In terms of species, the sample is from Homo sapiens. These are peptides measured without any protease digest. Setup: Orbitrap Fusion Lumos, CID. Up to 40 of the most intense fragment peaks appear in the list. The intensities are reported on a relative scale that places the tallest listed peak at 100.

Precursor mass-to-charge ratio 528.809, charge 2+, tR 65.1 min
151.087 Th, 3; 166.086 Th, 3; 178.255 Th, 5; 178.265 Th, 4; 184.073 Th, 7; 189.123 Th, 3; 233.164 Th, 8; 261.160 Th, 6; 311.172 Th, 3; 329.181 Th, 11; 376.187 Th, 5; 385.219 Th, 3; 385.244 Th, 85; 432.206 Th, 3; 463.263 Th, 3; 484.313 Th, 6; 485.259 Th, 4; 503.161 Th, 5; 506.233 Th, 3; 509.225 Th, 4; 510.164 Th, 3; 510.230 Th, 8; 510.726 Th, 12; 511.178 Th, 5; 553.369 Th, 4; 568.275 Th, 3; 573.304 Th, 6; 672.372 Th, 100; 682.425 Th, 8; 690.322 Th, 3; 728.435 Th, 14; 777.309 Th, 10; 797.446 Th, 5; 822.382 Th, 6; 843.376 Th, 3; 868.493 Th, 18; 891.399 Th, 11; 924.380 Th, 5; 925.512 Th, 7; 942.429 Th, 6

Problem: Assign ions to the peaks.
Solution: 672.372 b6, 385.244 y4, 868.493 b8, 728.435 y7, 329.181 b3, 925.512 b9, 484.313 y5, 573.304 b5, 463.263 b9^2+, 189.123 y2, 311.172 b3-18, 385.219 b7^2+

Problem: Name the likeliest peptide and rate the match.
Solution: KEAPFVPVGI
How sure: near certain
Competing matches: none close